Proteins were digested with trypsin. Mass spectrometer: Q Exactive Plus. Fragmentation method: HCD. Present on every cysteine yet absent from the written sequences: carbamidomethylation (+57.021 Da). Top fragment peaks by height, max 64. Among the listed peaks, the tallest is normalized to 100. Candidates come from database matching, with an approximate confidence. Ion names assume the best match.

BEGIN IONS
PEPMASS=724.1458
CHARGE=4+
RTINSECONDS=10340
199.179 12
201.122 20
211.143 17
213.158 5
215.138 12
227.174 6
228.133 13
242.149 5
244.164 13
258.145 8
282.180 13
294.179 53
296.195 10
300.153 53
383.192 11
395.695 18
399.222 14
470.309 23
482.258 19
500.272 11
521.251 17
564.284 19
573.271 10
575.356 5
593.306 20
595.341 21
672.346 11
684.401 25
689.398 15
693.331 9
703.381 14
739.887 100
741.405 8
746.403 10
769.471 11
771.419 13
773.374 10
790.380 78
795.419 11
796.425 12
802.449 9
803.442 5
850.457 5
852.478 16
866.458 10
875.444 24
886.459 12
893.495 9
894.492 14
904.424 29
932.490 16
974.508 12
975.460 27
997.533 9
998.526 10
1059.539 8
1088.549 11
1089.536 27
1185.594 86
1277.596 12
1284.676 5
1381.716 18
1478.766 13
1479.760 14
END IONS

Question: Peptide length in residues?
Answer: It has 27 residues.

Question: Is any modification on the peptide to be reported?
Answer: Nope.

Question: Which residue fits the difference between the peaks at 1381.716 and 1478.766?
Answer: The interval measures 97.050 and matches proline (P), residue mass 97.053.

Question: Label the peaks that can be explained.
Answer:
  739.887 y13++
  1185.594 y10+
  790.380 y6+
  300.153 b3+
  294.179 int. PPV
  904.424 y7+
  975.460 y8+
  595.341 b6-H2O+
  201.122 int. VT
  593.306 y10++
  564.284 y4+
  482.258 b5-H2O+
  395.695 y6++
  1381.716 y12+
  211.143 int. IP
  852.478 b9-H2O+
  399.222 b4+
  894.492 y16-H2O++
  1479.760 y13+ isotope
  282.180 int. PLA
  1478.766 y13+
  796.425 y14++
  199.179 int. II-CO
  215.138 int. TI
  1088.549 b11+
  500.272 b5+
  693.331 y5+
  258.145 int. VSA
  227.174 int. II
  213.158 int. IV
  1284.676 y11+
  575.356 int. PPVPLA

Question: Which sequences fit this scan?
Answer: DAIVTIVSAMSTIIPPVPLANPENQFR
ID confidence: very strong, 99%
Competing matches: none

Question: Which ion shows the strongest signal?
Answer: m/z: 739.887 | Ion: y13++ | Description: the last 13 residues (PPVPLANPENQFR), charge 2+

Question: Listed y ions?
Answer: y4, y5, y6, y7, y8, y10, y11, y12, y13 and y14.

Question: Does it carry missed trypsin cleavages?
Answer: No.